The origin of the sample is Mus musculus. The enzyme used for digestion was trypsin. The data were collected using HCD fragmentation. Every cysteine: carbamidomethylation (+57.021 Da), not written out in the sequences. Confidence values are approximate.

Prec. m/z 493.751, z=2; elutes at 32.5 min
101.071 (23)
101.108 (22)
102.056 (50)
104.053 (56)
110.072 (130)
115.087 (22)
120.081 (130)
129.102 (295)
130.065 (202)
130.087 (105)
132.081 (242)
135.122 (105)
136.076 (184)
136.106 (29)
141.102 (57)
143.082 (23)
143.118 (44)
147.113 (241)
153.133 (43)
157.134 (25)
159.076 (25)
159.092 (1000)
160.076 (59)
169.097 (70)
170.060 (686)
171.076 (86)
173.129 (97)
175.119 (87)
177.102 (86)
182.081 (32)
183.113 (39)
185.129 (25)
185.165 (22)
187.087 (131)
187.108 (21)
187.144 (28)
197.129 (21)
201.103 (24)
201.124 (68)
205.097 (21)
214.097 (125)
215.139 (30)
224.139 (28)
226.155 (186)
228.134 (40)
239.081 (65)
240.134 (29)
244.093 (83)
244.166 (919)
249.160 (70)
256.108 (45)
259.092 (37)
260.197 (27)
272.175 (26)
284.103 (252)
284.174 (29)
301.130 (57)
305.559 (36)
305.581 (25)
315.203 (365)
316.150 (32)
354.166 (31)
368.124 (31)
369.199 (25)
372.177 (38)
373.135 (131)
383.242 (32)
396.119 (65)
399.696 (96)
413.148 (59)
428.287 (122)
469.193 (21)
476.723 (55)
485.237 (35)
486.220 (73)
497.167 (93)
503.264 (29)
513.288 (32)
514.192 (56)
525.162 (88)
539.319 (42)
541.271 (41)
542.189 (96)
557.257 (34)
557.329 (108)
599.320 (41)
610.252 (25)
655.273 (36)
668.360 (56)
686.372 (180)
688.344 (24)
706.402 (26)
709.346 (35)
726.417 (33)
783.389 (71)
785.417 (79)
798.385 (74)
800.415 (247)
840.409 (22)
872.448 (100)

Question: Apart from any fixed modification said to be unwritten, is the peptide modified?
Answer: No, there is none to report.

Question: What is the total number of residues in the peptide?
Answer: It contains 8 residues.

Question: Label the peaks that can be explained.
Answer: 101.108 = immonium K; 102.056 = immonium E; 129.102 = y1-H2O+; 130.087 = y1-NH3+; 141.102 = int AP-CO; 147.113 = y1+; 157.134 = int IA-CO; 159.092 = immonium W; 169.097 = int AP; 185.129 = int IA; 226.155 = y2-H2O+; 244.093 = int NE; 244.166 = y2+; 259.092 = int EE; 284.103 = b2-NH3+; 301.130 = b2+; 315.203 = y3+; 354.166 = int EEI-H2O; 372.177 = int EEI; 373.135 = int NEE; 413.148 = b3-NH3+; 428.287 = y4+; 485.237 = parent-NH3++; 486.220 = int NEEI; 539.319 = y5-H2O+; 542.189 = b4-NH3+; 557.329 = y5+; 655.273 = b5-NH3+; 668.360 = y6-H2O+; 686.372 = y6+; 783.389 = y7-NH3+; 800.415 = y7+

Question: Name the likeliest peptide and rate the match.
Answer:
#1 WNEEIAPK | 99%

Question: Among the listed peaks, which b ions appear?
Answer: b2.

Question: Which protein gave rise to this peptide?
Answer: Phosphoglycerate mutase 2 (Pgam2, O70250), residues 167 to 174.